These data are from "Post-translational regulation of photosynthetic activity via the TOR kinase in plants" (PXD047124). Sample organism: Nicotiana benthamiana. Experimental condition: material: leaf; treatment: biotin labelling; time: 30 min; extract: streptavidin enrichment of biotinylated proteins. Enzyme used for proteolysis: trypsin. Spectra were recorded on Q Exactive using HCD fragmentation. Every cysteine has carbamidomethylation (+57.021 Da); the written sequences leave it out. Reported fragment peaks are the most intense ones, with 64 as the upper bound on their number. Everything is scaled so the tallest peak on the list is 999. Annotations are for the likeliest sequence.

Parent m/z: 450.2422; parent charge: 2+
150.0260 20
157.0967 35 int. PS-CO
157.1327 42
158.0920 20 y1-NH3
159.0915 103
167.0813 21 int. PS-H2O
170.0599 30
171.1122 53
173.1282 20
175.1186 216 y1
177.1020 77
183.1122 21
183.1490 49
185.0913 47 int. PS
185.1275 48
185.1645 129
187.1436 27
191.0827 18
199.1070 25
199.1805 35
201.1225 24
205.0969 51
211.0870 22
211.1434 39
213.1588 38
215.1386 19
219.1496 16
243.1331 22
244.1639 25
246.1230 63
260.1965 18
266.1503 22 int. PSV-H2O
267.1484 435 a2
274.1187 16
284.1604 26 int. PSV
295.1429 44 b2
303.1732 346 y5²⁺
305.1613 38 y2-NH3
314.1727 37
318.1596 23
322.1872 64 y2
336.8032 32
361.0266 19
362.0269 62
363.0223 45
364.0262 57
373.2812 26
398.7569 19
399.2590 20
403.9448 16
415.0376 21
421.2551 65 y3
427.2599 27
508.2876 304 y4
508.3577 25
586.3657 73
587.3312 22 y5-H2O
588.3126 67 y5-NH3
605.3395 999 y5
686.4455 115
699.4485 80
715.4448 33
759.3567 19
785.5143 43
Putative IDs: {"FFPSVFR": 0.99}
Formula: C46H62N10O9; Calculated monoisotopic mass: 898.4701 Da; Intensity explained: 60%; Precursor neutral mass: 898.470 Da; Stretches of unproven order: none